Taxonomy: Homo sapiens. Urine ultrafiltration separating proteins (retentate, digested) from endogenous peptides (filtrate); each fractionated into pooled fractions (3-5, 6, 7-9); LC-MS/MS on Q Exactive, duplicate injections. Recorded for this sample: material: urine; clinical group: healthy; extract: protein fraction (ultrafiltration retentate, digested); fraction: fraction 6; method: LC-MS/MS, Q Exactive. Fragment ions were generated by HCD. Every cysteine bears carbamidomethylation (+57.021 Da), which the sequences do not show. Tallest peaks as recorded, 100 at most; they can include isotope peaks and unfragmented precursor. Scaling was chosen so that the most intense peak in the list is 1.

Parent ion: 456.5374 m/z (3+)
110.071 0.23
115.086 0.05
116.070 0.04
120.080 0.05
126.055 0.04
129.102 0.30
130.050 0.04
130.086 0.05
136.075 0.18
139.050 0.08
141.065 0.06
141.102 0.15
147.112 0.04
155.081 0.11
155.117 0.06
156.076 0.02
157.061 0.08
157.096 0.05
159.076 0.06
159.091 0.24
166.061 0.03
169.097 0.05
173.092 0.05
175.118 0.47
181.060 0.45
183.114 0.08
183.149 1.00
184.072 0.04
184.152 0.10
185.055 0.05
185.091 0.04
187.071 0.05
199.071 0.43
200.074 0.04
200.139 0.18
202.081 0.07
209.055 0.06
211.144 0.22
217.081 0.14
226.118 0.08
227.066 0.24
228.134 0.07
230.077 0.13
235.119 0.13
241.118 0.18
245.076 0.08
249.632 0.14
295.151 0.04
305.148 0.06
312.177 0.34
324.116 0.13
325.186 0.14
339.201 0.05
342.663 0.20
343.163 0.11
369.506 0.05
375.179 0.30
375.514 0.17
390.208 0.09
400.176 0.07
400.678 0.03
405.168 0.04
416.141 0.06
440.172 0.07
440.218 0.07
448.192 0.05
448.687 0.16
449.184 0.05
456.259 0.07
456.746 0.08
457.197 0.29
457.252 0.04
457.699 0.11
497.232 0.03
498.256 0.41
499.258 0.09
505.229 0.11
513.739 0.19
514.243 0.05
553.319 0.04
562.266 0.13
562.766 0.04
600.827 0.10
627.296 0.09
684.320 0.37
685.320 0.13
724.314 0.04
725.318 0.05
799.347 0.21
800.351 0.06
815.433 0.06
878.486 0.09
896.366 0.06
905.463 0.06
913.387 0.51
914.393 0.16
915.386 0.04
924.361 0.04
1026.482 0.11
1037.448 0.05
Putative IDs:
1. EDPINDGEWHR (very high, 99%)
Modifications: none; Formula: C58H82N18O21; Calculated mass: 1366.5902 Da; Precursor mass error: +0.1 ppm; Matched intensity: 64%; Protein match: Basement membrane-specific heparan sulfate proteoglycan core protein (HSPG2, P98160); Residues: 4285-4295; Taxon: Homo sapiens; Order not shown by the fragments: E1-D2
Interpreted peaks: 175.118 y1, 312.177 y2, 498.256 y3, 249.632 y3^2+, 627.296 y4, 684.320 y5, 342.663 y5^2+, 799.347 y6, 400.176 y6^2+, 913.387 y7, 513.739 y8^2+, 562.266 y9^2+, 375.179 y9^3+, 245.076 b2, 295.151 y2-17, 241.118 y3-17^2+, 305.148 y4-18^2+, 896.366 y7-17, 448.192 y7-18^2+, 448.687 y7-17^2+, 505.229 y8-17^2+, 227.066 b2-18, 324.116 b3-18, 217.081 a2, 159.076 internal-GE-28, 183.149 internal-PI-28, 187.071 internal-GE, 200.139 internal-IN-28, 202.081 internal-ND-28, 211.144 internal-PI, 228.134 internal-IN, 230.077 internal-ND, 325.186 internal-PIN, 343.163 internal-IND, 416.141 internal-NDGE, 497.232 internal-PINDG, 110.071 imm. H, 159.091 imm. W, 184.152 internal-PI-28 iso1, 375.514 y9^3+ iso1, 400.678 y6^2+ iso1, 499.258 y3 iso1, 514.243 y8^2+ iso1, 562.766 y9^2+ iso1, 685.320 y5 iso1, 800.351 y6 iso1, 914.393 y7 iso1